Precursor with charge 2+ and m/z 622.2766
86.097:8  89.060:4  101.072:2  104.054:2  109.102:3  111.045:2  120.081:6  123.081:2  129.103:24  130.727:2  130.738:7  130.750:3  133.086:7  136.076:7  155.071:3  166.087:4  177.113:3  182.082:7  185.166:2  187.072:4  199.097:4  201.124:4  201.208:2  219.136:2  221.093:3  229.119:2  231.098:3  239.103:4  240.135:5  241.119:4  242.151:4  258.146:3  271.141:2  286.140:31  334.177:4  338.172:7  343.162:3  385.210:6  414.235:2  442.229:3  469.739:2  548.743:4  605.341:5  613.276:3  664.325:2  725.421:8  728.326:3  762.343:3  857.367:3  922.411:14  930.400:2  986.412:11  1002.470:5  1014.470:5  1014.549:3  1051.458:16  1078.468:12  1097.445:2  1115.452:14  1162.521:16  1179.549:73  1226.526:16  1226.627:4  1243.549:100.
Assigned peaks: 166.087 [y1 +F] | 728.326 [y5] | 857.367 [y6 +E] | 986.412 [y7 +E] | 1115.452 [y8 +E] | 258.146 [b2 +KE] | 1078.468 [b8] | 664.325 [y5-CH4SO] | 922.411 [y7-CH4SO] | 1051.458 [y8-CH4SO] | 1097.445 [y8-H2O] | 240.135 [b2-H2O] | 241.119 [b2-NH3] | 930.400 [b7-NH3] | 1014.470 [b8-CH4SO] | 613.276 [precursor-H2O 2+] | 1243.549 [precursor] | 101.072 [immonium Q] | 104.054 [immonium M] | 120.081 [immonium F]
Top candidate: KEEEM[+15.9949]RQMF
ID confidence: 0.85
Other possibilities: nothing close
Formula: C51H82N14O18S2
Backbone bonds with an ion: 5 of 8
Observed mass: 1242.539 Da
Residues whose order the peaks leave open: M5-M8

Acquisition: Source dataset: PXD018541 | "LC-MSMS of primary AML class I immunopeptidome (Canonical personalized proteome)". Biological source: Homo sapiens. Sample details: material: xenograft tumor from NSG mouse; clinical group: acute myeloid leukemia; extract: MHC class I peptides. These peptides were analyzed without prior protease digestion. Run on Q Exactive HF.